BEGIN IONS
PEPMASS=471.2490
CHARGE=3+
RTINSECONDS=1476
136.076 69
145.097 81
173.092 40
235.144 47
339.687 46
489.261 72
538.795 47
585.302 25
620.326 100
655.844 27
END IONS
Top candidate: TAYVLADFAERR
Posterior probability: 90%
Other contenders: none
Formula: C63H98N18O19 | Calculated mass: 1410.7256 Da | Explained intensity: 87% | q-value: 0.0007 | Precursor neutral mass: 1410.725 Da
Matched peaks: 136.076 is imm(Y), 145.097 is a2, 173.092 is b2, 339.687 is y5++, 489.261 is y8++, 538.795 is y9++, 620.326 is y10++, 655.844 is y11++

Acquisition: Sample conditions: material: biological traces on historical clothing; extract: SDS-PAGE single band, trypsin digest. Protein digestion was performed with trypsin. The data come from Orbitrap Astral.